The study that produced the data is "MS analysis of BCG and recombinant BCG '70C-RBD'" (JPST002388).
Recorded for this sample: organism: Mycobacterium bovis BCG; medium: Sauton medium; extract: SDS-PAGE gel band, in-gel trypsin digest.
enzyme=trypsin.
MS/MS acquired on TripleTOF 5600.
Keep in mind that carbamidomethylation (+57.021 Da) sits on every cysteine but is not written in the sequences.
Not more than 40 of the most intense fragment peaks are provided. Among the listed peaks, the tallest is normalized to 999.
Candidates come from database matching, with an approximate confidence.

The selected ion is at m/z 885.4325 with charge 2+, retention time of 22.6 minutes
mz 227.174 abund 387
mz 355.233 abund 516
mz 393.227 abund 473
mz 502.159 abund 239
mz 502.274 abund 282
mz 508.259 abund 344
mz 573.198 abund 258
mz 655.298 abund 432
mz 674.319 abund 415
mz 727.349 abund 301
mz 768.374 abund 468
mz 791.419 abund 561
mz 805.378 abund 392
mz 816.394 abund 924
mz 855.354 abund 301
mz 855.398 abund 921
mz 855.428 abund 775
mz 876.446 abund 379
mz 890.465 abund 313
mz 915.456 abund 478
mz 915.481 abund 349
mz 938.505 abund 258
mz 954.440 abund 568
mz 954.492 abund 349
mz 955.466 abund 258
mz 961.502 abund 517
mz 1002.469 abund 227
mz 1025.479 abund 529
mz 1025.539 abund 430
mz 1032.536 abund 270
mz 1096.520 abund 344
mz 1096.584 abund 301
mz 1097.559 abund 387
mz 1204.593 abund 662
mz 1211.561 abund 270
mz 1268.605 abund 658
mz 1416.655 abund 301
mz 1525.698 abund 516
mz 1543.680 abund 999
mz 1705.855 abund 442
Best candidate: LLQM(ox)GDAAVSLM(ox)DAFR 99%
PTMs: oxidation on M4 and oxidation on M12
Chemical formula: C75H124N20O25S2
Precursor mass error: +0.9 ppm
Intensity explained: 53%
Cleavages seen: 11 of 15
Observed mass: 1768.850 Da
Order not fixed by the main ion series: A14-R16
Ions assigned: 1543.680 y14 | 816.394 b8 | 855.398 y7 | 1204.593 y12-CH4SO | 1268.605 y12 | 355.233 b3 | 1525.698 y14-H2O | 915.456 b9 | 393.227 y3 | 768.374 y6 | 655.298 y5 | 674.319 b6 | 227.174 b2 | 1097.559 b11-H2O | 508.259 y4 | 727.349 b7-H2O | 502.274 b4 | 1211.561 y11